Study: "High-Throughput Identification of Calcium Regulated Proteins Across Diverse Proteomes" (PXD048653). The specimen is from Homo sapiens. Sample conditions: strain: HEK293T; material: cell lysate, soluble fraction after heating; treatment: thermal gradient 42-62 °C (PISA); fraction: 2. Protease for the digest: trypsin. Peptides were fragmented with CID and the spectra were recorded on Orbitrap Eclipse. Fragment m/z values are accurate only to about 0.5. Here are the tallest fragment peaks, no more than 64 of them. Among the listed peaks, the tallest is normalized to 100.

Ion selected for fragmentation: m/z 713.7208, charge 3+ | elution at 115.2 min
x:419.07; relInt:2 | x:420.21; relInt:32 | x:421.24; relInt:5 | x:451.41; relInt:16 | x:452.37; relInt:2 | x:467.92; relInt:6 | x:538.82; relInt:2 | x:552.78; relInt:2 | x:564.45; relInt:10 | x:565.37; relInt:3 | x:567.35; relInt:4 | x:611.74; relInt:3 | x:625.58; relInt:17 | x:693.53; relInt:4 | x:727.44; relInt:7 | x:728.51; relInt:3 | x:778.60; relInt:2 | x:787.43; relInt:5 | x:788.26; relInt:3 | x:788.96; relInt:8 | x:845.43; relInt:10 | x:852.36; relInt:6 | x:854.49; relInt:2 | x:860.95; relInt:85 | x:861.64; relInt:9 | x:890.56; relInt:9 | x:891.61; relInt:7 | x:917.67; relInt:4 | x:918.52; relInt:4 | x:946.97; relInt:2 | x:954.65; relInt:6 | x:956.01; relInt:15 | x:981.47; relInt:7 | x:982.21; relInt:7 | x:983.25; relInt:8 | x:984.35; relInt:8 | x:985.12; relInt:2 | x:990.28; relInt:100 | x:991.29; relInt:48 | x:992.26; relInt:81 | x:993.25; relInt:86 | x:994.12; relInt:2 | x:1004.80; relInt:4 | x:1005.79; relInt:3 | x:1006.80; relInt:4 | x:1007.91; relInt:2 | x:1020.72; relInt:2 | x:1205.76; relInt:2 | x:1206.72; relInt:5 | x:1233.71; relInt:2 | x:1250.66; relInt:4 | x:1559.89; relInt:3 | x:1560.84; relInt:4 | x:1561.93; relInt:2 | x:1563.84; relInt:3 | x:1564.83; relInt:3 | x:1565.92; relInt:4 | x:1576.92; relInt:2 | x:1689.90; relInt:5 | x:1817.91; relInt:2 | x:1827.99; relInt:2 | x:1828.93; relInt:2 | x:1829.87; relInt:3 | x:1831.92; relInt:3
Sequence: [TMTpro]-DFPNRWEYYLK[TMTpro] - high, 99%
Modified residues: a TMTpro tag on the N-terminus and a TMTpro tag on K11 | Formula: C90[13C]14H149N19[15N]4O25 | Precursor error: -1.9 ppm | Share of listed intensity explained: 28% | Bonds covered: 7 of 10 | Protein match: Apoptotic protease-activating factor 1 (APAF1, O14727) | Location: 333-343 | Neutral mass: 2138.141 Da | Order not shown by the fragments: P3-R5, W6-E7
Peaks accounted for: y10++ 860.95, b1+ 420.21, b7++ 625.58, y1+ 451.41, y2+ 564.45, y4+ 890.56, y3+ 727.44, b5++ 467.92, b1+ M+1 421.24, b2+ 567.35, y3+ M+1 728.51, y2+ M+1 565.37, y1+ M+1 452.37, y6+ 1205.76